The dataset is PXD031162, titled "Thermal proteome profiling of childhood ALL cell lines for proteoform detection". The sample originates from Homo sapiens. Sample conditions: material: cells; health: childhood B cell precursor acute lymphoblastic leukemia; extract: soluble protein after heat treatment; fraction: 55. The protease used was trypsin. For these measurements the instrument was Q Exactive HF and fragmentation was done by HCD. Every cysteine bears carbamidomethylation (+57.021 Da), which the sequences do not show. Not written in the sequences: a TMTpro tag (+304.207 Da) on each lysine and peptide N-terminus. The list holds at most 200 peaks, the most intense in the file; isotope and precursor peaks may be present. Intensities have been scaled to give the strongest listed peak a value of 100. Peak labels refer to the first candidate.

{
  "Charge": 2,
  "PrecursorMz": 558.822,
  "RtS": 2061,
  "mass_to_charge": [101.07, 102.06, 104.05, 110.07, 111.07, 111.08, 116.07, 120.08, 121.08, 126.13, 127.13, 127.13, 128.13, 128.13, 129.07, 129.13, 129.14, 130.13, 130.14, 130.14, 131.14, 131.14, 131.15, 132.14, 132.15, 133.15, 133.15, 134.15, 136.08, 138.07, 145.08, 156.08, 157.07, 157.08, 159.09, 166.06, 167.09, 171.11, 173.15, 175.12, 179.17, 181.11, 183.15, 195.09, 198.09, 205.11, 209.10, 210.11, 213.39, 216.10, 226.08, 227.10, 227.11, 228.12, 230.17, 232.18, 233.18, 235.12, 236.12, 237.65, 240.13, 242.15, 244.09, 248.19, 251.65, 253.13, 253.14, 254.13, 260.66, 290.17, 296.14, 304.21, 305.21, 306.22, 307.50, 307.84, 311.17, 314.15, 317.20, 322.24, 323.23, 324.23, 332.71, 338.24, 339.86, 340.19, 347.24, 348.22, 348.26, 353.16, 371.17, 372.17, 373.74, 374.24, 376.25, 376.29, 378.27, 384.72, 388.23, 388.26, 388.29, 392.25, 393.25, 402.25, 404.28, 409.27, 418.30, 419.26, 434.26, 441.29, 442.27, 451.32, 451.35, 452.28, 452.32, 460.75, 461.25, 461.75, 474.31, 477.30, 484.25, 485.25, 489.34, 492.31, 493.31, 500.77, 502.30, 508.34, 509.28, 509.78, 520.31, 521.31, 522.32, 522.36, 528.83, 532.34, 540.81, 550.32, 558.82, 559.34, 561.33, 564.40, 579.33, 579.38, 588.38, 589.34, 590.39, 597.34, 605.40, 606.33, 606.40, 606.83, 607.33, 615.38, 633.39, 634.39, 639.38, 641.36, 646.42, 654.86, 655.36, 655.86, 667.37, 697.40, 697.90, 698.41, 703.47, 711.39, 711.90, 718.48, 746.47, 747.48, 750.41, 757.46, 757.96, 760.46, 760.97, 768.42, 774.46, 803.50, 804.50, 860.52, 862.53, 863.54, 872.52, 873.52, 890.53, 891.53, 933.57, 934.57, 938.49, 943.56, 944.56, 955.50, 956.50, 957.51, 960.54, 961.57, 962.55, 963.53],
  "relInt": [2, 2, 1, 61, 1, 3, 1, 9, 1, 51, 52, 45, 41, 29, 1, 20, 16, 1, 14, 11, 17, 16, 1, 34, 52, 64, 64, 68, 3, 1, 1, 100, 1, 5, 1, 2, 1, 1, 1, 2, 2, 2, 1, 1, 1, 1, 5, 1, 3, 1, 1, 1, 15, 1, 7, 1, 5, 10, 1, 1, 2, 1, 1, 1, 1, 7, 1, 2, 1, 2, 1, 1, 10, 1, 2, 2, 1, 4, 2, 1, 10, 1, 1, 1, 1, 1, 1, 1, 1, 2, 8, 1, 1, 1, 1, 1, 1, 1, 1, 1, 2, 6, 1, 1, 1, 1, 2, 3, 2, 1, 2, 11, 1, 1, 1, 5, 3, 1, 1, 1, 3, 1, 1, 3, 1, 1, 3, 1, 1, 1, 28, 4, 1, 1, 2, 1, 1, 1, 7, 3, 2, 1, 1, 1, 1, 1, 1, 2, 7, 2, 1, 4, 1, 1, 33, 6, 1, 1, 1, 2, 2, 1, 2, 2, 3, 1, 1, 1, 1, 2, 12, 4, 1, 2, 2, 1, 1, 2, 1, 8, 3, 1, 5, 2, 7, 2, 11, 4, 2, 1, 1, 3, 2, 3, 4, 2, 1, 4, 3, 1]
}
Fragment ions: y1 +H = 156.08 | y2 +A = 227.11 | y3 +S = 314.15 | y4 +G = 371.17 | y5 +L = 484.25 | y6 +L = 597.34 | b1 +S = 392.25 | b2 +Q = 520.31 | b3 +L = 633.39 | b4 +L = 746.47 | b5 +G = 803.50 | b6 +S = 890.53 | b7 +A = 961.57 | y1-H2O = 138.07 | y2-H2O = 209.10 | y3-H2O = 296.14 | y4-H2O = 353.16 | y6-H2O = 579.33 | y6-H2O(2+) = 290.17 | b2-H2O = 502.30 | b3-H2O = 615.38 | b6-H2O = 872.52 | b7-H2O = 943.56 | a2 = 492.31 | a3 = 605.40 | a4 = 718.48 | a6 = 862.53 | a7 = 933.57 | precursor(2+) = 558.82 | LG internal = 171.11 | GSA-H2O internal = 198.09 | GSA internal = 216.10 | QL internal = 242.15 | imm(Q) = 101.07 | imm(H) = 110.07 | cleaved tag = 305.21 | reporter = 126.13 | reporter = 127.13 | reporter = 127.13 | reporter = 128.13 | reporter = 128.13 | reporter = 129.13 | reporter = 129.14 | reporter = 130.13 | reporter = 130.14 | reporter = 130.14 | reporter = 131.14 | reporter = 131.14 | reporter = 131.15 | reporter = 132.14 | reporter = 132.15 | reporter = 133.15 | reporter = 133.15 | reporter = 134.15 | imm(H)+i = 111.08 | y1+i = 157.08 | y2-H2O+i = 210.11 | y2+i = 228.12 | cleaved tag+i = 306.22 | y4+i = 372.17 | b1+i = 393.25 | y5+i = 485.25 | a2+i = 493.31 | b2+i = 521.31 | b2+2i = 522.32 | a3+i = 606.40 | b3+i = 634.39 | b4+i = 747.48 | b5+i = 804.50 | a6+i = 863.54 | b6-H2O+i = 873.52 | b6+i = 891.53 | a7+i = 934.57 | b7-H2O+i = 944.56
Possible peptides:
1. SQLLGSAH | 0.99
Mods: only the fixed ones; Formula: C42[13C]7H82N12[15N]2O15; Bond coverage: 7 of 7; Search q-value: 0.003; From protein: Spectrin alpha chain, non-erythrocytic 1 (SPTAN1, Q13813); Residues: 1226-1233; Organism: Homo sapiens; Measured neutral mass: 1115.629 Da; Termini: one end was not made by the enzyme; Order not fixed by the main ion series: none